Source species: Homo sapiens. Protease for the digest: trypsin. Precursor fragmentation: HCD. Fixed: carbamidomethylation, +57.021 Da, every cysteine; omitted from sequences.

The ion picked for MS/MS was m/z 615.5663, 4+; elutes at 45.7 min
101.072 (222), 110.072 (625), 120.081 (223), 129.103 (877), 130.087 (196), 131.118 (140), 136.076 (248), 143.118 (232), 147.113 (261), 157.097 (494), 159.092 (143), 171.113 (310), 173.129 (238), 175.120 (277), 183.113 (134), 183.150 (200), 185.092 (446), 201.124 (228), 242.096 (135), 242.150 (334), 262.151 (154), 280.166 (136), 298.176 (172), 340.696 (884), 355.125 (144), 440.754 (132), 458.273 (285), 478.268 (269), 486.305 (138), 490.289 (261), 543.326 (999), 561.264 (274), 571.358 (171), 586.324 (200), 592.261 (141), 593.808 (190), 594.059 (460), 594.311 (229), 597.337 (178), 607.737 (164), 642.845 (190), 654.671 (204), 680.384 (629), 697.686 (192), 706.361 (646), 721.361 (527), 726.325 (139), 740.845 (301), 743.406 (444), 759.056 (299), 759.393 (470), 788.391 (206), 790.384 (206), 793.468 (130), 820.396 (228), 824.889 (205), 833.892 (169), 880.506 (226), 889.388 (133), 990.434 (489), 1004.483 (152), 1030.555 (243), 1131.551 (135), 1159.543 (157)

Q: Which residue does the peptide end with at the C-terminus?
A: The residue is arginine (R).

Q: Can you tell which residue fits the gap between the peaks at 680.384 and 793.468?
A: A difference of 113.084 is observed; it matches leucine or isoleucine (L/I), residue mass 113.084.

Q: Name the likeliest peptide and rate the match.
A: SPLAEHRPDAYQDVSIHGTLPR [99%]

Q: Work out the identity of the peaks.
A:
101.072 → Q immonium
110.072 → H immonium
136.076 → Y immonium
157.097 → a(2)+
173.129 → SI-CO internal
175.120 → y(1)+
183.113 → SI-H2O internal
185.092 → b(2)+
201.124 → SI internal
280.166 → b(3)-H2O+
298.176 → b(3)+
340.696 → y(6)++
440.754 → y(8)++
486.305 → y(4)+
490.289 → y(9)++
543.326 → y(5)+
593.808 → y(21)++++
594.059 → y(21)++++ isotope
594.311 → y(21)++++ 2nd isotope
654.671 → y(17)+++
680.384 → y(6)+
697.686 → y(18)+++
721.361 → y(19)+++
740.845 → b(13)++
759.056 → y(20)+++
759.393 → y(20)+++ isotope
790.384 → b(14)++
793.468 → y(7)+
824.889 → b(15)-H2O++
833.892 → b(15)++
880.506 → y(8)+